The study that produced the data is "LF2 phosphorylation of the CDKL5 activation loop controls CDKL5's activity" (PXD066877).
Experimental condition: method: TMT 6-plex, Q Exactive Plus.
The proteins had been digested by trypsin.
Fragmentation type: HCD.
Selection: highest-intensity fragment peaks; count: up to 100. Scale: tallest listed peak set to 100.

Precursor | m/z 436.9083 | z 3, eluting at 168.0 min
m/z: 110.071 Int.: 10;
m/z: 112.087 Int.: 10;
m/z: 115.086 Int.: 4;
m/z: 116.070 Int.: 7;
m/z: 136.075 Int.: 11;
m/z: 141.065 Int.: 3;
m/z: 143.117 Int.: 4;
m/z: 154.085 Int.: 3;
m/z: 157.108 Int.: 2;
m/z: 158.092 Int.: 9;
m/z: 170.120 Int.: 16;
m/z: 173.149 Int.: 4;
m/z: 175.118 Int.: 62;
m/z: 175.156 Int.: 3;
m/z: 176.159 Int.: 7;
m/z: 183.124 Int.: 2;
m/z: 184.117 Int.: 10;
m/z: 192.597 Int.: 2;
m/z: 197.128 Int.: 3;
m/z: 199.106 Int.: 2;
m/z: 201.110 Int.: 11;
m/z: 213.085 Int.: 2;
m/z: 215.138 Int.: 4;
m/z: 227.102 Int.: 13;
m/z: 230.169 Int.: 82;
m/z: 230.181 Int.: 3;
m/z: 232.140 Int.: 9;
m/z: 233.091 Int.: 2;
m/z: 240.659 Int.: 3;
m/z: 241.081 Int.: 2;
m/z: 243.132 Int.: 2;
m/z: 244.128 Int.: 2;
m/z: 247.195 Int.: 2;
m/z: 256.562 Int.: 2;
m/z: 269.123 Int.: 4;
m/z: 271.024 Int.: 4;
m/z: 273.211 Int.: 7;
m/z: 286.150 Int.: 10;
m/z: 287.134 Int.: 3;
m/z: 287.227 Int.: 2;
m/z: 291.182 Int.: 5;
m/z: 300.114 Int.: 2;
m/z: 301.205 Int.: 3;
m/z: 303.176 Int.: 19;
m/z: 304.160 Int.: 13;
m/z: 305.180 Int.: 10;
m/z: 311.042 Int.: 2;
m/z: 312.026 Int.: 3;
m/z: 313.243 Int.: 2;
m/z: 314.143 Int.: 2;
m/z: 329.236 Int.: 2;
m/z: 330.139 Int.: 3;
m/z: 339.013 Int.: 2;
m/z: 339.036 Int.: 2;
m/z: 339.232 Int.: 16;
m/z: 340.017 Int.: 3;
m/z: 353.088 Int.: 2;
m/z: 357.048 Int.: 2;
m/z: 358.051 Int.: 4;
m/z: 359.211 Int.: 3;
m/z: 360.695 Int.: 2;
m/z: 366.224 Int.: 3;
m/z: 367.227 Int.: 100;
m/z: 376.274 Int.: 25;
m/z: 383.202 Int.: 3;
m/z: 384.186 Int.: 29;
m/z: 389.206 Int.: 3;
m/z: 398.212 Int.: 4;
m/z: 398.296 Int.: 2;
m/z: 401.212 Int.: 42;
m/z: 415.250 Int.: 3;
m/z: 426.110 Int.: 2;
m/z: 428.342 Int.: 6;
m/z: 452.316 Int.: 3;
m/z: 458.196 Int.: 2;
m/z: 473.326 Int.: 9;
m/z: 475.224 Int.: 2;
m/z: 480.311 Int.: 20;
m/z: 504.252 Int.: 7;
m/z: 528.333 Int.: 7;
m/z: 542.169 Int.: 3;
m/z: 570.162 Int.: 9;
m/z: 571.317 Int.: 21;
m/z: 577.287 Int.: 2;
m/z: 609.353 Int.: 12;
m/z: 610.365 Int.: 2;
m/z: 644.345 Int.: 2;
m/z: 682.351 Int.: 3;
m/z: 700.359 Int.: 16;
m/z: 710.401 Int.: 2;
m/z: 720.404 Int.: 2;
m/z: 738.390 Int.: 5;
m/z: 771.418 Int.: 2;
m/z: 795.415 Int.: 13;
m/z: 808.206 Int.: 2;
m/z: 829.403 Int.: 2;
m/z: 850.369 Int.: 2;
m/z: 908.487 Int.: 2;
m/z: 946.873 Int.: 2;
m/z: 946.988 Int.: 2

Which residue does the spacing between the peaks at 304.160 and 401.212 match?
It works out to 97.052, which fits proline (P) (residue mass 97.053).

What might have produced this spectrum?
{"[TMT6plex]-HLQ[Deamidated]EGLPER": "99%"}

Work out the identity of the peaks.
- y1, 175.118
- y2, 304.160
- y3, 401.212
- y3++, 201.110
- y5, 571.317
- y6, 700.359
- y7, 829.403
- b1, 367.227
- b1++, 184.117
- b2, 480.311
- b2++, 240.659
- b3, 609.353
- b3++, 305.180
- b4, 738.390
- b5, 795.415
- b5++, 398.212
- y1-H2O, 157.108
- y1-NH3, 158.092
- y2-H2O, 286.150
- y2-NH3, 287.134
- y3-H2O, 383.202
- y3-NH3, 384.186
- y3-NH3++, 192.597
- y6-H2O, 682.351
- b4-H2O++, 360.695
- b5-H2O++, 389.206
- a1, 339.232
- a2, 452.316
- a4, 710.401
- internal PE-CO, 199.106
- internal LQ[Deamidated]-CO, 215.138
- internal PE, 227.102
- internal LQ[Deamidated], 243.132
- Imm-H, 110.071
- Imm-R-NH3, 112.087
- intact tag, 230.169

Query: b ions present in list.
b1, b2, b3, b4 and b5.

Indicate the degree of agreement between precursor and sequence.
Using the theoretical m/z of 436.9085, one obtains an error of -0.4 ppm.